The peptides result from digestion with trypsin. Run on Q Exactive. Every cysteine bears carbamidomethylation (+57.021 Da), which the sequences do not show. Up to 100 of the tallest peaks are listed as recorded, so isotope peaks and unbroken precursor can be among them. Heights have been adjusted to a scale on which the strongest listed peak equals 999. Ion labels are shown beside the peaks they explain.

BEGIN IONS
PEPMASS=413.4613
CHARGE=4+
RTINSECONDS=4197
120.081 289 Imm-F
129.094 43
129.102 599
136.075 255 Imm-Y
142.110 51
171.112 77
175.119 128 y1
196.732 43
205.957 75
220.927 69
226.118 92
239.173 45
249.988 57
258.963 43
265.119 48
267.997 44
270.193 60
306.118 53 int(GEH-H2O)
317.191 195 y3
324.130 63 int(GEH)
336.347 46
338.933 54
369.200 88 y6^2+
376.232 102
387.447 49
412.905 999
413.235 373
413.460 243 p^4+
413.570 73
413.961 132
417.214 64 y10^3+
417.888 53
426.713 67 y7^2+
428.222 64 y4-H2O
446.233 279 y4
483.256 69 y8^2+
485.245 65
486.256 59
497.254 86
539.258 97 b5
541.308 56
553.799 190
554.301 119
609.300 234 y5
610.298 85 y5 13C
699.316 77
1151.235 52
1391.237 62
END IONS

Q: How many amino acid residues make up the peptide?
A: Its length is 14 residues.

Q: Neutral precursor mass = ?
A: 1649.816 Da, from (m/z − 1.00728) × 4.

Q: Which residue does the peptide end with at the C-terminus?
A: That is arginine (R).

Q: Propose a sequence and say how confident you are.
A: SKGEHFLDKYEAAR
Match probability: 0.99

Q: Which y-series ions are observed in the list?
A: y1, y3, y4, y5, y6, y7, y8 and y10.

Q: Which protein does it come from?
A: Uncharacterized protein (C3747_136g108, A0A2V2W9E3, Trypanosoma cruzi), residues 971 to 984; it is shared, with other genes numbering 3.

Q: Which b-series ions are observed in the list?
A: b5.

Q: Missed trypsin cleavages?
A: Yes, 2; the enzyme did not cut after K2 and K9.